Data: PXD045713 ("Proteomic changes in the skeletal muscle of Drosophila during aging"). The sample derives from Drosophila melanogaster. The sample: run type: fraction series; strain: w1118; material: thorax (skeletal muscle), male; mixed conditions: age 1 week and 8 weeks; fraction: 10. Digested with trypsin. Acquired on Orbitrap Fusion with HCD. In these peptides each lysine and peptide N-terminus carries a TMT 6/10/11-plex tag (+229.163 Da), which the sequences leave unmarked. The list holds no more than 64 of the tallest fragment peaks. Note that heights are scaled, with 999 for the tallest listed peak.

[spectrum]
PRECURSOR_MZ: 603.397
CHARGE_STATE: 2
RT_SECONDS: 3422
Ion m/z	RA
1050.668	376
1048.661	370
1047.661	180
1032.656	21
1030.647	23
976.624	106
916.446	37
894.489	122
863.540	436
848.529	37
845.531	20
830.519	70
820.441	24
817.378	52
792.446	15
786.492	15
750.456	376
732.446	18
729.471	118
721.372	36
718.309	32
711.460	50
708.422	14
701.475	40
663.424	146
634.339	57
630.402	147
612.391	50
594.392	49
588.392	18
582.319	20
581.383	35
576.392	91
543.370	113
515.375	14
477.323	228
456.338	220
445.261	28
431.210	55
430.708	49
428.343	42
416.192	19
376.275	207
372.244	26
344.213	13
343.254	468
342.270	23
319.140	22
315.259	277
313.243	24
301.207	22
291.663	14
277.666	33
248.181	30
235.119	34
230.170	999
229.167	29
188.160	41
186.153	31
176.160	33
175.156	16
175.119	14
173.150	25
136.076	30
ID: IISSVTK [99%]
Formula: C49[13C]8H102N10[15N]2O15 | Monoisotopic mass: 1204.7797 Da | Share of listed intensity explained: 66% | Bond coverage: 6 of 6 | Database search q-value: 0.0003 | Residues the ladder does not order: none
Ions assigned:
y1 376.275
y2 477.323
y3 576.392
y4 663.424
y5 750.456
y6 863.540
b1 343.254
b2 456.338
b3 543.370
b4 630.402
b5 729.471
b6 830.519
y5-H2O 732.446
y6-H2O 845.531
b4-H2O 612.391
b5-H2O 711.460
a1 315.259
a2 428.343
a3 515.375
a5 701.475
precursor-H2O^2 594.392
whole tag 230.170